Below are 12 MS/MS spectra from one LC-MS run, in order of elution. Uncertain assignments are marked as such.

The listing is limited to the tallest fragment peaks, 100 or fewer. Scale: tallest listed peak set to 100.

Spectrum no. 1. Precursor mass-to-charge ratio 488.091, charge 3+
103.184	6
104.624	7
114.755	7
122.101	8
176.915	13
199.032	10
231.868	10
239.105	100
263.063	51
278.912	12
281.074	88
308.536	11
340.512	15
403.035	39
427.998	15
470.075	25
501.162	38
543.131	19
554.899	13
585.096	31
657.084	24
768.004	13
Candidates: no reliable match

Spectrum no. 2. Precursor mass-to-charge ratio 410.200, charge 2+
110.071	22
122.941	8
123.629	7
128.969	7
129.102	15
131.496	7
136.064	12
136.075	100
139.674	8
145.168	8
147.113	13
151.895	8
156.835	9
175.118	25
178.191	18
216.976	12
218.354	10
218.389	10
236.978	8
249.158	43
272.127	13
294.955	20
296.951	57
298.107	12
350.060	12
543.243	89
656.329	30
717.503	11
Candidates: none found

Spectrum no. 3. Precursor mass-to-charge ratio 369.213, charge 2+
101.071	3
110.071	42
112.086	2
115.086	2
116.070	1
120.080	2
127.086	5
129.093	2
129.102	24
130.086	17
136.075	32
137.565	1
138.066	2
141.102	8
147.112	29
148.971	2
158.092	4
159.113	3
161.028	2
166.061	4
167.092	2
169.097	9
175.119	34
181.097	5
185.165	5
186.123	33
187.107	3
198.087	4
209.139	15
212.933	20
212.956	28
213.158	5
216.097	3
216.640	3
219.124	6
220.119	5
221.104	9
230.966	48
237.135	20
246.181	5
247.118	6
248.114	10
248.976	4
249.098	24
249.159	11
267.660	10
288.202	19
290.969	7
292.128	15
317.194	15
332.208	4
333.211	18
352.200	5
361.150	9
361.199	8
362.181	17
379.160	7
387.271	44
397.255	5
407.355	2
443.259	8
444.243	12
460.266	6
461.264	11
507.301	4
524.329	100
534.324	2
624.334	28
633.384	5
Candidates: none found

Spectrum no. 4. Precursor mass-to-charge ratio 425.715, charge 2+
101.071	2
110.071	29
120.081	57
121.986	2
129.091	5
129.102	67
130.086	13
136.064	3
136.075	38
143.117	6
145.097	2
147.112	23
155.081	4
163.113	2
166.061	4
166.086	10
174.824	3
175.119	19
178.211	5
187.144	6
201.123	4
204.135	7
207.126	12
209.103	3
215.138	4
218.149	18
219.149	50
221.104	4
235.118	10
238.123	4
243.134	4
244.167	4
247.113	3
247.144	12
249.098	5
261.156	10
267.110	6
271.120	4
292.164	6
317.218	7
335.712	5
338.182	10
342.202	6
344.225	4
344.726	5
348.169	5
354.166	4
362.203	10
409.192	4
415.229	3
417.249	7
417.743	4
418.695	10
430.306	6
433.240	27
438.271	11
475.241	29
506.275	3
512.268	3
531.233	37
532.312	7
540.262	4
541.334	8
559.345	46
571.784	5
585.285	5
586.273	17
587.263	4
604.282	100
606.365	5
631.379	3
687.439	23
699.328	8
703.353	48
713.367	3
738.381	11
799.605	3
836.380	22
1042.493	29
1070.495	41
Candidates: unassigned
A peptide near this m/z would explain some peaks: MRQDPAHPHVVATGGK, 4+, precursor 425.97. Ions: y1 147.112, y2 204.135, y3 261.156, y4 362.203, y5 433.240, b4 531.233, y6 532.312, y7 631.379, b6 699.328, b7 836.380, b9 1070.495

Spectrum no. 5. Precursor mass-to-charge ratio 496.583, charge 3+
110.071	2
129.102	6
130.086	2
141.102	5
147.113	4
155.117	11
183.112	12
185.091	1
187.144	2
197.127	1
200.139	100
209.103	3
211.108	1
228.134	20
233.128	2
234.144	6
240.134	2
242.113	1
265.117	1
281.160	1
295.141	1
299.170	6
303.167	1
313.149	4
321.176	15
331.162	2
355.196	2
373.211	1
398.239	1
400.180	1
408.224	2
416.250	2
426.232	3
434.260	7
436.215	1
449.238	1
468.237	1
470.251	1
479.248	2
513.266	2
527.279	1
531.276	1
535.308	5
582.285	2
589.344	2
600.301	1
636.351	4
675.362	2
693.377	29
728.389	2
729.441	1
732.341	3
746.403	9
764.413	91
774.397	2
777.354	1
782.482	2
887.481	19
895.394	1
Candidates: no peptide assigned

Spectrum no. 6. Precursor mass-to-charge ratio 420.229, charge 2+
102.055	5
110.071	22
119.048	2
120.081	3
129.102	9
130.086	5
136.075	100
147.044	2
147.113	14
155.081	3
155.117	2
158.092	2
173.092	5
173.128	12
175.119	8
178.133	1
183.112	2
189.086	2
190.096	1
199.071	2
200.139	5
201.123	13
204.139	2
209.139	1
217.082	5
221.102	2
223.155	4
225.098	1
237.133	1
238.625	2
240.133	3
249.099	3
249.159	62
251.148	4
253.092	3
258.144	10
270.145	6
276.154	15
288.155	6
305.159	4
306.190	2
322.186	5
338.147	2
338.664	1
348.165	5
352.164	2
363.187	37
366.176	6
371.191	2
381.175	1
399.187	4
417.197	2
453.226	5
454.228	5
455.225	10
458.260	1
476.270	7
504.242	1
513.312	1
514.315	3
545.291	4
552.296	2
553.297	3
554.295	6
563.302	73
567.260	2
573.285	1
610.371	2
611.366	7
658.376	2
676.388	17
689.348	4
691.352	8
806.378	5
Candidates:
  YISLSEK (60%)
  YLSLSEK (35%)
What each peak is under the best match: {"136.075": "immonium Y", "563.302": "y5", "249.159": "a2", "363.187": "y3", "676.388": "y6", "276.154": "y2", "147.113": "y1", "201.123": "internal IS", "173.128": "internal IS-CO", "258.144": "y2-H2O", "129.102": "y1-H2O", "476.270": "y4", "288.155": "internal SLS", "270.145": "internal SLS-H2O", "130.086": "y1-NH3", "102.055": "immonium E", "217.082": "internal SE", "545.291": "y5-H2O", "199.071": "internal SE-H2O", "417.197": "internal SLSE", "183.112": "internal IS-H2O", "189.086": "internal SE-CO", "658.376": "y6-H2O", "458.260": "y4-H2O"}

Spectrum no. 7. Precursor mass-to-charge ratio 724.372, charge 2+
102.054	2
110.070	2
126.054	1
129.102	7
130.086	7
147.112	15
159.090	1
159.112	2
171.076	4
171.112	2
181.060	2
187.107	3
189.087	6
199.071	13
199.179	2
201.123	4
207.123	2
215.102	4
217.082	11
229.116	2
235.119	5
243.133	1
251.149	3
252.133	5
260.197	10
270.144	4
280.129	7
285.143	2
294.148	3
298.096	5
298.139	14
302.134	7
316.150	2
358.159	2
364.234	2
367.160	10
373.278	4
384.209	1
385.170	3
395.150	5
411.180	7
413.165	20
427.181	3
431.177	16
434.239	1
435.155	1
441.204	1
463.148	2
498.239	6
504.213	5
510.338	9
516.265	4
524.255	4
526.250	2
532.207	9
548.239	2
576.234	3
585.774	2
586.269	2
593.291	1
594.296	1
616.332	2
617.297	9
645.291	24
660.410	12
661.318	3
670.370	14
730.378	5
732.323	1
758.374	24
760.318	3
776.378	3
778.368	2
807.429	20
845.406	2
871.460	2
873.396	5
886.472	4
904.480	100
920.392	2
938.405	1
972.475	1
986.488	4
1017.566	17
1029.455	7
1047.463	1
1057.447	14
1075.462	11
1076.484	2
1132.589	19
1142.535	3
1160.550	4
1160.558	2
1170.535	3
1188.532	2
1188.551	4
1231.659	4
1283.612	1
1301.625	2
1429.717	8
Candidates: no confident match

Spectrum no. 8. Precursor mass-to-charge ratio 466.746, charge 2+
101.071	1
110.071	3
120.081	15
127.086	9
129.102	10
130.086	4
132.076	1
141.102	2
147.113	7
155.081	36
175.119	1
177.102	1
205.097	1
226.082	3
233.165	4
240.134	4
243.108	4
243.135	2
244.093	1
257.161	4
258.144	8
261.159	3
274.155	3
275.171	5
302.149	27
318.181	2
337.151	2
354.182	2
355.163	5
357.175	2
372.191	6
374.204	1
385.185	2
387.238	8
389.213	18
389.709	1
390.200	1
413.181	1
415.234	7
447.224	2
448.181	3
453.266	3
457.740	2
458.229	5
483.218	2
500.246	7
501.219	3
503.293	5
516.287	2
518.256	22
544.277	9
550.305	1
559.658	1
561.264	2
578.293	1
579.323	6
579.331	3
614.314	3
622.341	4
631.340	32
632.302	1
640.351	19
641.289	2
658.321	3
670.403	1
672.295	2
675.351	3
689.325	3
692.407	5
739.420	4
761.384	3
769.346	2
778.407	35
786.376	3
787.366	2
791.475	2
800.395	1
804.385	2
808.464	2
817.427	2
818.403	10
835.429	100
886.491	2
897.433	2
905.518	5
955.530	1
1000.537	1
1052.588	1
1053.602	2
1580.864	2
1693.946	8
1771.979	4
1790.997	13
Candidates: no peptide assigned

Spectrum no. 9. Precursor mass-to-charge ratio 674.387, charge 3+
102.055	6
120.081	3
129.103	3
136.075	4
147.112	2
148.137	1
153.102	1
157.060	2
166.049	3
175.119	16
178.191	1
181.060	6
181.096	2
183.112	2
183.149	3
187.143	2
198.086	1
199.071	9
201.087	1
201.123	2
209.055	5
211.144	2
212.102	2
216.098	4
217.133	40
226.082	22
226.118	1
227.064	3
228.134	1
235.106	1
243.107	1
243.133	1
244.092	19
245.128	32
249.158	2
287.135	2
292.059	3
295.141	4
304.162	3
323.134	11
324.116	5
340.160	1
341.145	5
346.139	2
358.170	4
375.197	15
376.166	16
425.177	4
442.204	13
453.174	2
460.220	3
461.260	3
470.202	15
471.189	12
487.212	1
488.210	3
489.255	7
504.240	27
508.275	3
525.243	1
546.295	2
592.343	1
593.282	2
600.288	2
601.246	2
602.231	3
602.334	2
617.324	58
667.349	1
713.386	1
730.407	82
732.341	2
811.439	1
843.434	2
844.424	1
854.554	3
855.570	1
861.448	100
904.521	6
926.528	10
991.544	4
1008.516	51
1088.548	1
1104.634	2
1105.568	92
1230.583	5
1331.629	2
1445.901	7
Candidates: not identified

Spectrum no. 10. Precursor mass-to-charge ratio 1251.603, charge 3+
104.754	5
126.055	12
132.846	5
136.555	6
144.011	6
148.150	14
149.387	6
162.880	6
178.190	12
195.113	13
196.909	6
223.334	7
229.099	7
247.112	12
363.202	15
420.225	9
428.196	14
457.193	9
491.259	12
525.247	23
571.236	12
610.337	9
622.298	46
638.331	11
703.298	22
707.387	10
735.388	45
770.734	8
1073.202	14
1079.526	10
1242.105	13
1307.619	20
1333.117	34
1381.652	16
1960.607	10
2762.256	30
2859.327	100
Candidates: no reliable match

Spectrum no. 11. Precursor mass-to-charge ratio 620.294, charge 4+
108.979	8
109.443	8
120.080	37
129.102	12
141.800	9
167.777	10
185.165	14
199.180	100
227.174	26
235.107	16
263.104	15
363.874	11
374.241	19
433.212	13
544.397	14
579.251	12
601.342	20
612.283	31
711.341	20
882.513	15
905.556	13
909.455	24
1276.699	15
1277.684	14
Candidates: unknown

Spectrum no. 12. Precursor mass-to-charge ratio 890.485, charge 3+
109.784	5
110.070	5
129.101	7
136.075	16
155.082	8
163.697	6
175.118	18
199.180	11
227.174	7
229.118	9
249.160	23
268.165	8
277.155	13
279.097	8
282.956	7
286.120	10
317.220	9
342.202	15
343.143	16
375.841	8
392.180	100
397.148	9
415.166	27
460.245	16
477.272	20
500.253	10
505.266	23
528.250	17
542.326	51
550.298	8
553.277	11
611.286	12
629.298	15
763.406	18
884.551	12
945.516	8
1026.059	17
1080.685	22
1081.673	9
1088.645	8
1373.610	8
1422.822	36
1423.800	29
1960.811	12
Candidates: not identified
A peptide near this m/z would explain some peaks: LYDILPGMELTPMNPVTLKPQGIK, 3+, precursor 890.15. Ions: b2 277.155, y3 317.220, b3 392.180, b4 505.266, y5 542.326, y8 884.551, y13 1422.822

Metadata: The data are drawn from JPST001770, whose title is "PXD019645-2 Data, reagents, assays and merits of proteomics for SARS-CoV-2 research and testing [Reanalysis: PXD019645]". Protein cleavage by trypsin. The experiment used Orbitrap Fusion Lumos as its mass spectrometer.